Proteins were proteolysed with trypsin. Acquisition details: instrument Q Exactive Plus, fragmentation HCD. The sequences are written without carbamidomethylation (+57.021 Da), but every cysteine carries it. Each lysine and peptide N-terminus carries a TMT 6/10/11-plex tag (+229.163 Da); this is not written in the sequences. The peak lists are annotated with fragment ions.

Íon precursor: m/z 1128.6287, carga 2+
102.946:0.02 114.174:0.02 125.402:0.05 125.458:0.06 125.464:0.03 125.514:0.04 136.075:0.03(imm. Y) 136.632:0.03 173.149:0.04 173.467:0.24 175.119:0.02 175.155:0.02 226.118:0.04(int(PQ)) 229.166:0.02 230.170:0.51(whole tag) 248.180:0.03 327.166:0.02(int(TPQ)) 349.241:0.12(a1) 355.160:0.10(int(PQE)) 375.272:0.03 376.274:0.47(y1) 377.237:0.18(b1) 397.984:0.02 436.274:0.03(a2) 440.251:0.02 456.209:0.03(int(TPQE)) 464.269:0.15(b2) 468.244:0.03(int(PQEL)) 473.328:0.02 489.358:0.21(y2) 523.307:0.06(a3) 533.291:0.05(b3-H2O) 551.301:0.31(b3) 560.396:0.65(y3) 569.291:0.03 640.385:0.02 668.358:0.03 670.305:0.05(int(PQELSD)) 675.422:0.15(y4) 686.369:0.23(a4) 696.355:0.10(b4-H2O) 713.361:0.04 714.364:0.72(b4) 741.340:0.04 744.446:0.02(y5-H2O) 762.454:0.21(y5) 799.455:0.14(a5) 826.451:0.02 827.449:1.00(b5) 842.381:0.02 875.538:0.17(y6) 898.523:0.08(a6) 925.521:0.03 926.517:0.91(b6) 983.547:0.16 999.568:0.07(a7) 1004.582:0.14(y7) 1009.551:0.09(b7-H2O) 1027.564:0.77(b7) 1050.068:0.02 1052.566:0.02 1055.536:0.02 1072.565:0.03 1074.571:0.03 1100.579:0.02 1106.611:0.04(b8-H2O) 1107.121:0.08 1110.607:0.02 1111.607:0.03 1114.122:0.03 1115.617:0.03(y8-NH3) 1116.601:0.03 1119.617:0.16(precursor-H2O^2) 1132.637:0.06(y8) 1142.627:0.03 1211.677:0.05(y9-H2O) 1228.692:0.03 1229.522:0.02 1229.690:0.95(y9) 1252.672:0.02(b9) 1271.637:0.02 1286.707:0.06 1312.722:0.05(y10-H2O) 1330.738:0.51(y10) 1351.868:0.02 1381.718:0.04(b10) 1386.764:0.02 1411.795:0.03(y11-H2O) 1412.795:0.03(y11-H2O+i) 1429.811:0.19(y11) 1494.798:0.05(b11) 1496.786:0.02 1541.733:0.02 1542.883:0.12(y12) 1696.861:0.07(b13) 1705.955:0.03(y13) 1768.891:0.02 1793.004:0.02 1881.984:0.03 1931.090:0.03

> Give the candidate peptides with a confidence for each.
FSSYLVTPQELSDALK [99%]

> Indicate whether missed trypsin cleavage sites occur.
There are none.